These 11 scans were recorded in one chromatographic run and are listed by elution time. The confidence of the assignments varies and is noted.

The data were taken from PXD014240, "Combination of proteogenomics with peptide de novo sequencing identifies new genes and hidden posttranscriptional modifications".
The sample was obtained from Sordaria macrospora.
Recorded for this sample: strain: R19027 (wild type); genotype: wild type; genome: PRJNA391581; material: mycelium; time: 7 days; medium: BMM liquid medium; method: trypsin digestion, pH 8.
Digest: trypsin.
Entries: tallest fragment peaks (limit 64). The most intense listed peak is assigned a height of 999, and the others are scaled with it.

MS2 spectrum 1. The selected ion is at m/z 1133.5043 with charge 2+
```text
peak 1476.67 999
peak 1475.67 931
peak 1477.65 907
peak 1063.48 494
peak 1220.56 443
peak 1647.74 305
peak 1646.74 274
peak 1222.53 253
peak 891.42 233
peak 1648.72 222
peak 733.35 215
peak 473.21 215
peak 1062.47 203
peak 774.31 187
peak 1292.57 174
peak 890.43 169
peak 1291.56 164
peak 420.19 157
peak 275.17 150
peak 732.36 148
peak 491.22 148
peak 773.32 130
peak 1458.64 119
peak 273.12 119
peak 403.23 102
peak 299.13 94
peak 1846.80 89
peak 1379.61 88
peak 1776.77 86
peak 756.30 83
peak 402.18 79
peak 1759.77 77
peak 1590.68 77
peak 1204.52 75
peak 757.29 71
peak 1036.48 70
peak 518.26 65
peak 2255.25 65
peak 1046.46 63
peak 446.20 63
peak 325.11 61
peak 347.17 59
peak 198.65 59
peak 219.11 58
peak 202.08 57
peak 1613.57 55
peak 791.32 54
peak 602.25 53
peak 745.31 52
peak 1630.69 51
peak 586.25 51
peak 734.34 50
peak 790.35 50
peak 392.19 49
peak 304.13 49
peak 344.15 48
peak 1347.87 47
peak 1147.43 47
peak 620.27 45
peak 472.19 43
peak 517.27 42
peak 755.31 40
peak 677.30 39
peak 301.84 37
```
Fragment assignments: 202.08 [b3] | 219.11 [AF internal] | 273.12 [b4] | 275.17 [y3] | 299.13 [NPS internal] | 347.17 [GAFA internal] | 392.19 [a5] | 402.18 [b5-H2O] | 403.23 [y4] | 420.19 [b5] | 473.21 [b6-H2O] | 491.22 [b6] | 517.27 [y5] | 602.25 [b7-H2O] | 620.27 [b7] | 732.36 [y7] | 773.32 [b9-H2O] | 774.31 [b9-NH3] | 791.32 [b9] | 890.43 [y9] | 1046.46 [b12] | 1062.47 [y11] | 1204.52 [b14] | 1220.56 [y13] | 1291.56 [y14] | 1292.57 [y14 iso1] | 1458.64 [y16-NH3] | 1475.67 [y16] | 1476.67 [y16 iso1] | 1646.74 [y18] | 1647.74 [y18 iso1] | 1846.80 [y20]
Sequence: SGGAFAQ[Deamidated]GNPSASAGDSASQNQGAK (0.60) / SGGAFAQGN[Deamidated]PSASAGDSASQNQGAK (0.35)

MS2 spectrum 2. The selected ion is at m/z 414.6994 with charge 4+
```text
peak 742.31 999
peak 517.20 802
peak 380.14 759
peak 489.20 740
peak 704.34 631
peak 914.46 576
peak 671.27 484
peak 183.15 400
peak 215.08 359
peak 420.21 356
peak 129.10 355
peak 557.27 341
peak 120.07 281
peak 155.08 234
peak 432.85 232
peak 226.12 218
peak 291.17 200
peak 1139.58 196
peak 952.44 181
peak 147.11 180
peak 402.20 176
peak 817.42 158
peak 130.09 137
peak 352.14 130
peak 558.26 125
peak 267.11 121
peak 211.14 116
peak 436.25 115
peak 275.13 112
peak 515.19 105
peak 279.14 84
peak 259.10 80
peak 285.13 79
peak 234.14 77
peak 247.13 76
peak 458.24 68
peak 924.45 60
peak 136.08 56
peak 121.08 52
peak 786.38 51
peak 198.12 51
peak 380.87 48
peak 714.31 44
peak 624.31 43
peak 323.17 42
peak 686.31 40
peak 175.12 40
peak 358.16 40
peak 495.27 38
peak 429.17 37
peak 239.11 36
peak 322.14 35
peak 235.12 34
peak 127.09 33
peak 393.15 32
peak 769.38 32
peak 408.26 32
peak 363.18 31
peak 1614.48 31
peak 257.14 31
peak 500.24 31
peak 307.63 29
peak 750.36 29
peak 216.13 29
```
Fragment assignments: 127.09 [PG-CO internal] | 129.10 [y1-H2O] | 130.09 [y1-NH3] | 147.11 [y1] | 155.08 [PG internal] | 183.15 [PI-CO internal] | 211.14 [PI internal] | 215.08 [a2] | 216.13 [y2-H2O] | 226.12 [PGA internal] | 234.14 [y2] | 235.12 [HP internal] | 239.11 [HE-CO internal] | 247.13 [HH-CO internal] | 257.14 [FH-CO internal] | 259.10 [b4 2+] | 267.11 [HE internal] | 275.13 [HH internal] | 279.14 [y5 2+] | 285.13 [FH internal] | 291.17 [y3] | 307.63 [b5 2+] | 323.17 [PGAP internal] | 352.14 [a3] | 363.18 [HPGA internal] | 380.14 [b3] | 402.20 [y4-H2O] | 420.21 [y4] | 436.25 [PGAPI internal] | 489.20 [a4] | 495.27 [PIFH internal] | 517.20 [b4] | 557.27 [y5] | 624.31 [PIFHE internal] | 671.27 [b6] | 704.34 [y6] | 714.31 [a7] | 742.31 [b7] | 817.42 [y7] | 924.45 [a9] | 952.44 [b9] | 1139.58 [y11]
Sequence: C[Pyro-carbamidomethyl]VHHPGAPIFHEGSK (0.70) / another sequence or form (0.30)

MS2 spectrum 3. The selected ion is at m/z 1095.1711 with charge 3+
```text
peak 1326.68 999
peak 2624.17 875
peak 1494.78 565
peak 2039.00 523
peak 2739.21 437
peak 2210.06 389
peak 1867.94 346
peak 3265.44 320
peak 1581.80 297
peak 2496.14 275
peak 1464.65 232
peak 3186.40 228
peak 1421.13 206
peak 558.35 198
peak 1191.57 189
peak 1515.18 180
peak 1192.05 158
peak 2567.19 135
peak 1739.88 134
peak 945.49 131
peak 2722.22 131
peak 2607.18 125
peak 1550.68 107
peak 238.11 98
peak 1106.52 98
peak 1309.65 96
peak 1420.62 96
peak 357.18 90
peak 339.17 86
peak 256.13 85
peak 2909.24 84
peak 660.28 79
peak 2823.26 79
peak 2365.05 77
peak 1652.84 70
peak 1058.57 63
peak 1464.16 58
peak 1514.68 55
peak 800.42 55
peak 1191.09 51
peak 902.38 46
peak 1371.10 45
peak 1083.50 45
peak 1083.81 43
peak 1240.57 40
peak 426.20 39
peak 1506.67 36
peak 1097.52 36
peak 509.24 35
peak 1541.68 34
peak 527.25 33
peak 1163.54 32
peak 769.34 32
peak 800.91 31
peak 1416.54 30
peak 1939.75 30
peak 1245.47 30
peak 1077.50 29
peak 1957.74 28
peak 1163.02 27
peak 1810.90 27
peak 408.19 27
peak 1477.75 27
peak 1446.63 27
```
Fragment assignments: 256.13 [b3] | 339.17 [b4-H2O] | 357.18 [b4] | 426.20 [b5-H2O] | 527.25 [b6-H2O] | 558.35 [y4] | 660.28 [b7] | 902.38 [b10] | 945.49 [y8] | 1058.57 [y9] | 1309.65 [y12-NH3] | 1326.68 [y12] | 1477.75 [y14-NH3] | 1494.78 [y14] | 1581.80 [y15] | 1652.84 [y16] | 1739.88 [y17] | 1810.90 [y18] | 1867.94 [y19] | 2039.00 [y21] | 2210.06 [y23]
Sequence: PSATSTN[Deamidated]GANGNGNGNGASASPAPGNLSANDNIRR picked at isotope +1 (0.25) / PSATSTNGANGNGNGN[Deamidated]GASASPAPGNLSANDNIRR picked at isotope +1 (0.25) / PSATSTNGANGNGN[Deamidated]GNGASASPAPGNLSANDNIRR picked at isotope +1 (0.20) / PSATSTNGANGN[Deamidated]GNGNGASASPAPGNLSANDNIRR picked at isotope +1 (0.10) / another sequence or form (0.20)

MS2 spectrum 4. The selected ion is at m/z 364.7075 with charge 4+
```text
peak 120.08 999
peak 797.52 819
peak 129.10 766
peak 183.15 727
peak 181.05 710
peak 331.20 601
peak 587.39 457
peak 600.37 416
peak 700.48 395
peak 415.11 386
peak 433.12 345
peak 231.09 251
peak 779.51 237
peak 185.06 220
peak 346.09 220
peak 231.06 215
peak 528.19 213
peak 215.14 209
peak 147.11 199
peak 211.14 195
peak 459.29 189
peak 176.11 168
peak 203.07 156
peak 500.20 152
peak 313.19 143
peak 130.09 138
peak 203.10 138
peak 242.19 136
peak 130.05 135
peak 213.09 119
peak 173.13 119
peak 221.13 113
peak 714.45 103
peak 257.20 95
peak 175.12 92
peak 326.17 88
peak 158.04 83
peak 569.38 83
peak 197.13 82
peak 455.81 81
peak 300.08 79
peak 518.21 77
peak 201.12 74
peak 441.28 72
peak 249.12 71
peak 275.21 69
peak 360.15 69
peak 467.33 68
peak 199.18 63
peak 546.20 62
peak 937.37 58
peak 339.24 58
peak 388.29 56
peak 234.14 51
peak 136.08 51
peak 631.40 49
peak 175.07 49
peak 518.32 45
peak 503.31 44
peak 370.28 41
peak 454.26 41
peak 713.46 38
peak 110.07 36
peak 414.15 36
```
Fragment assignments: 129.10 [y1-H2O] | 130.09 [y1-NH3] | 147.11 [y1] | 173.13 [SI-CO internal] | 183.15 [LP-CO internal] | 201.12 [SI internal] | 203.07 [a2] | 211.14 [LP internal] | 231.06 [b2] | 234.14 [y2] | 242.19 [LK internal] | 257.20 [KK internal] | 313.19 [y3-H2O] | 331.20 [y3] | 339.24 [PLK internal] | 346.09 [b3] | 370.28 [LKK internal] | 415.11 [b4-H2O] | 433.12 [b4] | 441.28 [y4-H2O] | 455.81 [y8 2+] | 459.29 [y4] | 467.33 [PLKK internal] | 518.21 [a5] | 528.19 [b5-H2O] | 546.20 [b5] | 569.38 [y5-H2O] | 587.39 [y5] | 700.48 [y6] | 779.51 [y7-H2O] | 797.52 [y7]
Sequence: N[Deamidated]DDSILPLKKPSK (0.98)
Theoretical neutral mass: 1454.7981 Da; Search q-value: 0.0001; Residues whose order the peaks leave open: N1-D2

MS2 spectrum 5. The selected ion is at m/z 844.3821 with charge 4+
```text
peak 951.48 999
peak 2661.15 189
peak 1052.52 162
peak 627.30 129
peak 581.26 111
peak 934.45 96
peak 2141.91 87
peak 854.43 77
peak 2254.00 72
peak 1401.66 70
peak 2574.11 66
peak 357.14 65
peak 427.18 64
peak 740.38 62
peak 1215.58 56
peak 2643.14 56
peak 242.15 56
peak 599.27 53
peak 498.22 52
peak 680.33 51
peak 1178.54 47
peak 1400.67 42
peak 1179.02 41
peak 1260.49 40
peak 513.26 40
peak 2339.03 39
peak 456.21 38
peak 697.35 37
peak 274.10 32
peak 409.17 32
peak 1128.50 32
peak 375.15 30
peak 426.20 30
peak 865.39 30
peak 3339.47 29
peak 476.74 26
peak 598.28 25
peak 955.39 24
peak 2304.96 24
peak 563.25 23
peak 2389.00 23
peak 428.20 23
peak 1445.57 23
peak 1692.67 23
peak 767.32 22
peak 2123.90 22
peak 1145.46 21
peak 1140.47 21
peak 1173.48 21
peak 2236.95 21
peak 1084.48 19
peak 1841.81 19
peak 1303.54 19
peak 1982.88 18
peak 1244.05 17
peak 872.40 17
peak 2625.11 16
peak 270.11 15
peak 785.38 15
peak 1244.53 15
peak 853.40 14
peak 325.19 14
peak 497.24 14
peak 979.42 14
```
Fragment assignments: 242.15 [b2] | 274.10 [SDA internal] | 325.19 [PNI internal] | 375.15 [SDAT internal] | 426.20 [b4-H2O] | 427.18 [b4-NH3] | 497.24 [b5-H2O] | 498.22 [b5-NH3] | 513.26 [y4] | 598.28 [b6-H2O] | 599.27 [b6-NH3] | 627.30 [y5] | 697.35 [b7-H2O] | 740.38 [y6] | 785.38 [b8-NH3] | 854.43 [y7] | 872.40 [y15 2+] | 934.45 [y8-NH3] | 951.48 [y8] | 979.42 [b19-NH3 2+] | 1052.52 [y9] | 1215.58 [y10] | 1400.67 [y12] | 1841.81 [b18-H2O] | 2141.91 [b21-H2O] | 2236.95 [y20-NH3] | 2254.00 [y20] | 2304.96 [b22-H2O] | 2643.14 [y24-NH3]
Sequence: QISDATVSSMTSGQTHNNN[Deamidated]GQYTPNINSNHR (0.70) / QISDATVSSMTSGQTHN[Deamidated]NNGQYTPNINSNHR (0.05) / QISDATVSSMTSGQTHNN[Deamidated]NGQYTPNINSNHR (0.05) / another sequence or form (0.20)

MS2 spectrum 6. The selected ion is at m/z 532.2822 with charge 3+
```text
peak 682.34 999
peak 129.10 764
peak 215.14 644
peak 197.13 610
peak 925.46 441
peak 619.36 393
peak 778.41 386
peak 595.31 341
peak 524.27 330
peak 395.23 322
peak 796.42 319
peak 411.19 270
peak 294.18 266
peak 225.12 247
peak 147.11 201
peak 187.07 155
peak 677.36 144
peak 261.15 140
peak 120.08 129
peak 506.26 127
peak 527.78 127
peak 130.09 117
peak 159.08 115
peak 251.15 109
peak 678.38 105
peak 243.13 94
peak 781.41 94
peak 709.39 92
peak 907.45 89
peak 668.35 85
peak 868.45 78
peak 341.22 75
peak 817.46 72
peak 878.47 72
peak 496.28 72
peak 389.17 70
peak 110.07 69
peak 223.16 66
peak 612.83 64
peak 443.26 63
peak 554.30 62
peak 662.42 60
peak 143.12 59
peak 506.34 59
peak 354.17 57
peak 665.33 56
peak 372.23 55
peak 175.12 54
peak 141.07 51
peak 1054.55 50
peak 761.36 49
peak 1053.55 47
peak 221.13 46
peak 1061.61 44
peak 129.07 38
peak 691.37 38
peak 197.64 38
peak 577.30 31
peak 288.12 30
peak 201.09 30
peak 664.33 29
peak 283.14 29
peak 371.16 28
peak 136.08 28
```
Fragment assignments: 120.08 [F immonium] | 129.10 [y1-H2O] | 130.09 [y1-NH3] | 141.07 [SA-H2O internal] | 147.11 [y1] | 159.08 [SA internal] | 187.07 [EG internal] | 201.09 [AE internal] | 215.14 [a2] | 225.12 [b2-H2O] | 243.13 [b2] | 288.12 [SAE internal] | 294.18 [y2] | 354.17 [b3-H2O] | 372.23 [KGSV internal] | 389.17 [SAET internal] | 395.23 [y3] | 411.19 [b4-H2O] | 506.26 [y4-H2O] | 524.27 [y4] | 577.30 [y5-H2O] | 595.31 [y5] | 664.33 [y6-H2O] | 682.34 [y6] | 709.39 [b7-H2O] | 781.41 [y7] | 796.42 [b8-H2O] | 868.45 [y8] | 907.45 [y9-H2O] | 925.46 [y9] | 1053.55 [y10] | 1054.55 [y10 iso1]
Sequence: ELEGLKGSVSAETFK (0.99)
Theoretical neutral mass: 1593.8250 Da; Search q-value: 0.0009; Residues whose order the peaks leave open: E1-L2, E3-L5

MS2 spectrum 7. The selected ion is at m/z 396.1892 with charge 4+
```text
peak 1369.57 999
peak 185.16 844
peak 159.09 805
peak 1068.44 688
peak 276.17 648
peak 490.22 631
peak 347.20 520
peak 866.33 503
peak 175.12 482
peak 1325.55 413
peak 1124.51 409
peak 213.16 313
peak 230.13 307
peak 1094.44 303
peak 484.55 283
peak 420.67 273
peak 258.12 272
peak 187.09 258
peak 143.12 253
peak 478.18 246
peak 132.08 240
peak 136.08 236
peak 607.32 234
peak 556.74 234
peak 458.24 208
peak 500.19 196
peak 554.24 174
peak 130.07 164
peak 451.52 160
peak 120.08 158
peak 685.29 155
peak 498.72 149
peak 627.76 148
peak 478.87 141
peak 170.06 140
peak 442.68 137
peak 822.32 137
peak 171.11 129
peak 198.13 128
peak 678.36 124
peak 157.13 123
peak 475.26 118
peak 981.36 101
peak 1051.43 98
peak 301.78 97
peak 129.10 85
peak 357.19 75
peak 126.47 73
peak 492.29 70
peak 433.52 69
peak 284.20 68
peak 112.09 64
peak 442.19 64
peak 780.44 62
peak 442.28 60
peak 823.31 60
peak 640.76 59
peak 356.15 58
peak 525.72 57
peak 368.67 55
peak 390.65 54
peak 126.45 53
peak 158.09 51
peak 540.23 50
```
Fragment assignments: 112.09 [R-NH3 immonium] | 143.12 [VA-CO internal] | 158.09 [y1-NH3] | 159.09 [W immonium] | 171.11 [VA internal] | 175.12 [y1] | 185.16 [a2] | 213.16 [b2] | 230.13 [AW-CO internal] | 258.12 [AW internal] | 276.17 [y2] | 284.20 [b3] | 347.20 [y3] | 357.19 [VAW internal] | 442.68 [y7 2+] | 458.24 [y4-NH3] | 475.26 [y4] | 500.19 [y8 2+] | 556.74 [y9 2+] | 685.29 [y11 2+] | 1094.44 [y9-H2O] | 1369.57 [y11]
Sequence: IVAWLDENQQATR, carrying a calcium ion in place of two protons (+37.947 Da) at an undetermined site (0.90)

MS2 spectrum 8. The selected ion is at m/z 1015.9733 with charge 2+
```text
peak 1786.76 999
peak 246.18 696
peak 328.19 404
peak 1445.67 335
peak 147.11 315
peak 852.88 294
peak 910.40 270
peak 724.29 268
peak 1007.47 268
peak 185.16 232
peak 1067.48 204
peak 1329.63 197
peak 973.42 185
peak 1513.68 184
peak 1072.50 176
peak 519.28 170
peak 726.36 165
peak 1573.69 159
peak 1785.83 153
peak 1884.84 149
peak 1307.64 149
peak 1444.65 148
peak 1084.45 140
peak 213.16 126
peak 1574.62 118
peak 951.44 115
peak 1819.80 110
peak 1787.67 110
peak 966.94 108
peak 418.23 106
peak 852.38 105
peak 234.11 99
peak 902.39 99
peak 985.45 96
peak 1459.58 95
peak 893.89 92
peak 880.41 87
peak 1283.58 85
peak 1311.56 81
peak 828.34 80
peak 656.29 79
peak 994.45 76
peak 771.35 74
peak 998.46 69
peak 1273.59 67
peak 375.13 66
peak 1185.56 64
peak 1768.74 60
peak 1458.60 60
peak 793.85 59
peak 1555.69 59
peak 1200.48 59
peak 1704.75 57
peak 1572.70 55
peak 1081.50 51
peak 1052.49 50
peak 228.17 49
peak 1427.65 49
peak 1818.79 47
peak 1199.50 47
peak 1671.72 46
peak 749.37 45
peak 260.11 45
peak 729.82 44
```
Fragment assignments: 147.11 [y1] | 185.16 [a2] | 213.16 [b2] | 228.17 [y2-H2O] | 246.18 [y2] | 260.11 [MQ internal] | 328.19 [b3] | 375.13 [DMQ internal] | 418.23 [y4] | 519.28 [y5] | 771.35 [y7] | 828.34 [b8-H2O] | 852.38 [y16 2+] | 902.39 [y8] | 973.42 [y9] | 1007.47 [precursor-NH3 2+] | 1072.50 [y10] | 1185.56 [y11] | 1329.63 [y13] | 1427.65 [y14-NH3] | 1444.65 [y14] | 1555.69 [y15-NH3] | 1572.70 [y15] | 1768.74 [b17-NH3] | 1818.79 [y17] | 1884.84 [b18]
Sequence: VLDMQDGSIVAMTETGDVK, carrying a sodium ion in place of a proton (+21.982 Da) at an undetermined site (0.90)

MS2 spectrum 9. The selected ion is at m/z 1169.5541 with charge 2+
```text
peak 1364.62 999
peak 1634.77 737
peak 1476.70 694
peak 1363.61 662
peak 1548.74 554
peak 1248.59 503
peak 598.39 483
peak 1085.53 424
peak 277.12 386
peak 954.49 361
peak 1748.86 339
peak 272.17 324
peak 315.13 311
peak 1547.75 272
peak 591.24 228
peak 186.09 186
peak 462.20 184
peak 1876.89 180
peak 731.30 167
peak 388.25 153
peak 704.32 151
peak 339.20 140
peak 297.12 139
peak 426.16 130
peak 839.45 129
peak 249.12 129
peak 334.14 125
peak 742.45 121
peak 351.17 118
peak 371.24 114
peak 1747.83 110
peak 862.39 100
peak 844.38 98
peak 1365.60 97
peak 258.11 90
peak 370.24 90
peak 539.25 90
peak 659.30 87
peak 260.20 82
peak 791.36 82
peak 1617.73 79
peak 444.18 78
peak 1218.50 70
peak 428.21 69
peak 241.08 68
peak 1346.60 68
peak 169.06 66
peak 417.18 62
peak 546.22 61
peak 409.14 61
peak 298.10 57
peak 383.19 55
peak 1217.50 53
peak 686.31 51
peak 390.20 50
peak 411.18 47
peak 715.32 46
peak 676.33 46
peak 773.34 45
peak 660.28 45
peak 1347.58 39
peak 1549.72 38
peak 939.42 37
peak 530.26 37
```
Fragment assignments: 186.09 [GQ internal] | 249.12 [a2] | 258.11 [QE internal] | 260.20 [y2] | 277.12 [b2] | 297.12 [EGQ-H2O internal] | 315.13 [EGQ internal] | 334.14 [b3] | 339.20 [PIQ internal] | 370.24 [y3-H2O] | 371.24 [y3-NH3] | 388.25 [y3] | 428.21 [GQEL internal] | 462.20 [b4] | 591.24 [b5] | 598.39 [y5] | 676.33 [a6] | 686.31 [b6-H2O] | 704.32 [b6] | 742.45 [y7] | 773.34 [b7-H2O] | 791.36 [b7] | 839.45 [y8] | 844.38 [b8-H2O] | 862.39 [b8] | 954.49 [y9] | 1085.53 [y10] | 1248.59 [y11] | 1346.60 [y12-NH3] | 1363.61 [y12] | 1364.62 [y12 iso1] | 1476.70 [y13] | 1547.75 [y14] | 1617.73 [y15-NH3] | 1634.77 [y15] | 1747.83 [y16] | 1876.89 [y17]
Sequence: FEGQELSAIDYMDD[Dehydrated]GSPIQLK (0.85) / another sequence or form (0.15)
Theoretical neutral mass: 2337.0835 Da; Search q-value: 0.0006; Residues whose order the peaks leave open: F1-E2, G15-S16, P17-I18, L20-K21

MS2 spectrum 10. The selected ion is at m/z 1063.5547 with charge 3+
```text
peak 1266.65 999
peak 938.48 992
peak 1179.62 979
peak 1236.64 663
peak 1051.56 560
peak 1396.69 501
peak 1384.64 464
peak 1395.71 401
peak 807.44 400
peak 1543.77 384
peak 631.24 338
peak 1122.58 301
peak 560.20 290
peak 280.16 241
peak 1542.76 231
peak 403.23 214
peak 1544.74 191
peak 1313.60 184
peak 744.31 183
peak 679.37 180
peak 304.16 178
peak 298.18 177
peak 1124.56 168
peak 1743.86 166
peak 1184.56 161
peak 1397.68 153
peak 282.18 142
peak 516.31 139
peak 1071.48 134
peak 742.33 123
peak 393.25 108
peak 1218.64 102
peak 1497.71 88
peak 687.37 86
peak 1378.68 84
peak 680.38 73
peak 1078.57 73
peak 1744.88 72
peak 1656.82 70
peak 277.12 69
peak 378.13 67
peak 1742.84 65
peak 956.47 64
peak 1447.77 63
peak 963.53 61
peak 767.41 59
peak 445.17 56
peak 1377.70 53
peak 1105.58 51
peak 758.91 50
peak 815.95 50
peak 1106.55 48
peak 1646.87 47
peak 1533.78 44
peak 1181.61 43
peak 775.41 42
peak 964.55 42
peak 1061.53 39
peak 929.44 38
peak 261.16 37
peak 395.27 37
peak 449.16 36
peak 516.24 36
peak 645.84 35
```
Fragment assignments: 261.16 [LF internal] | 277.12 [FE internal] | 280.16 [PIS-H2O internal] | 282.18 [b3] | 298.18 [PIS internal] | 304.16 [y2] | 395.27 [b4] | 403.23 [y3] | 516.31 [y4] | 679.37 [y5] | 687.37 [PISLFE internal] | 758.91 [b15-NH3 2+] | 767.41 [b15 2+] | 807.44 [y6] | 938.48 [y7] | 1051.56 [y8] | 1061.53 [b10-NH3] | 1078.57 [b10] | 1105.58 [y9-NH3] | 1122.58 [y9] | 1179.62 [y10] | 1218.64 [b12-H2O] | 1236.64 [b12] | 1266.65 [y11] | 1377.70 [y12-H2O] | 1378.68 [y12-NH3] | 1395.71 [y12] | 1542.76 [y13] | 1543.77 [y13 iso1] | 1646.87 [b16]
Sequence: IPALTD[Dehydrated]KLEDGTPISLFESGAIMQYLVER (0.40) / IPALTDKLED[Dehydrated]GTPISLFESGAIMQYLVER (0.35) / IPALT[Dehydrated]DKLEDGTPISLFESGAIMQYLVER (0.05) / another sequence or form (0.20)

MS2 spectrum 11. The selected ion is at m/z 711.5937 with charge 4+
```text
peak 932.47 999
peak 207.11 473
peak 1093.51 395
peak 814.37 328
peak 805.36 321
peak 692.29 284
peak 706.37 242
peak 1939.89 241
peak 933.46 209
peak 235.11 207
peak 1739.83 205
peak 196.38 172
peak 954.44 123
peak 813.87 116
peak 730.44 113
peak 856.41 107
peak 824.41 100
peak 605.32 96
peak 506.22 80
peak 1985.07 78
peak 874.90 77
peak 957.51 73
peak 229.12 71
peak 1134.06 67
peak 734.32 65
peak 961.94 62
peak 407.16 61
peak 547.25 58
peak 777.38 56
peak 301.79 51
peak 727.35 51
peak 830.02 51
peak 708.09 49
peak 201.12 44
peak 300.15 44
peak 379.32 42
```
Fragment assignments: 201.12 [LS internal] | 207.11 [a2] | 229.12 [DI internal] | 235.11 [b2] | 300.15 [ADI internal] | 407.16 [b4] | 506.22 [b5] | 605.32 [y7] | 692.29 [b7] | 706.37 [y8] | 777.38 [a8] | 805.36 [b8] | 813.87 [y17 2+] | 932.47 [y10] | 961.94 [y20-NH3 2+] | 1134.06 [y23 2+] | 1739.83 [y18] | 1939.89 [y20]
Sequence: YAGDVADIVEALSSLADAQPETGSGSGLK with a sodium ion in place of a proton (+21.982 Da); the site is not settled (0.40) / another sequence or form (0.60)